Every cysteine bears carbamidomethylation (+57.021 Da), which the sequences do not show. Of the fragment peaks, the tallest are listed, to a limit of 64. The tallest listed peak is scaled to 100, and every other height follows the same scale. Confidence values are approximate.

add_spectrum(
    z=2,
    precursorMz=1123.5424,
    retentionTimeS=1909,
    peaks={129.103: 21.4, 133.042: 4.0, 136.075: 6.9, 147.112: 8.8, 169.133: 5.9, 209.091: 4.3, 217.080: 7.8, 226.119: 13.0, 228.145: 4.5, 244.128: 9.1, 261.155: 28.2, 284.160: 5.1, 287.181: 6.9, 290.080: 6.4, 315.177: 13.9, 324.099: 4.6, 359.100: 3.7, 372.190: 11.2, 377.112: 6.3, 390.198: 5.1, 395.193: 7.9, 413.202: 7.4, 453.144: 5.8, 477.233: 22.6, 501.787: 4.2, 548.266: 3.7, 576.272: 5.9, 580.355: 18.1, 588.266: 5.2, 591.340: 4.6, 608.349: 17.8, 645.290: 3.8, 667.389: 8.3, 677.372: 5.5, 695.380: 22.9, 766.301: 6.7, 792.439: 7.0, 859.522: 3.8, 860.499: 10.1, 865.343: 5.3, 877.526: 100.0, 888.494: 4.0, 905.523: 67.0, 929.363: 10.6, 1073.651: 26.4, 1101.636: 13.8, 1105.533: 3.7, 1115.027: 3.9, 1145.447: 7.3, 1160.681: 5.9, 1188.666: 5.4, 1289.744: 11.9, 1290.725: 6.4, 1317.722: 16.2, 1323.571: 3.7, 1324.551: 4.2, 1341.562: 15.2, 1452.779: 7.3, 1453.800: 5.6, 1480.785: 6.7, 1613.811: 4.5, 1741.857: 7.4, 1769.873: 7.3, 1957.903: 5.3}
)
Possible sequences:
* RASPPVSPIPVSEYCESENK - very high
Mods: only the fixed ones
Chemical formula: C96H152N26O34S
Mass error: +0.8 ppm
Matched intensity: 85%
Stretches of unproven order: R1-A2, P4-V6, C15-E16
Annotated peaks: 147.112 = y1; 261.155 = y2; 390.198 = y3; 477.233 = y4; 766.301 = y6; 929.363 = y7; 1145.447 = y9; 1341.562 = y11; 228.145 = b2; 315.177 = b3; 608.349 = b6; 695.380 = b7; 792.439 = b8; 905.523 = b9; 501.787 = b10²⁺; 1101.636 = b11; 1188.666 = b12; 1317.722 = b13; 1480.785 = b14; 1769.873 = b16; 129.103 = y1-H2O; 244.128 = y2-NH3; 372.190 = y3-H2O; 588.266 = y5-H2O; 1323.571 = y11-H2O; 1324.551 = y11-NH3; 677.372 = b7-H2O; 888.494 = b9-NH3; 287.181 = a3; 580.355 = a6; 667.389 = a7; 877.526 = a9; 1073.651 = a11; 1160.681 = a12; 1452.779 = a14; 1741.857 = a16; 1115.027 = parent-NH3²⁺; 217.080 = int(SE); 284.160 = int(PVS); 290.080 = int(CE); 324.099 = int(YC); 359.100 = int(CES-H2O); 377.112 = int(CES); 413.202 = int(PVSE); 453.144 = int(EYC); 133.042 = imm(C(cam)); 136.075 = imm(Y)

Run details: Recorded for this sample: run type: standard. Fragmentation | HCD. No biological sample was used; the peptides were synthesised.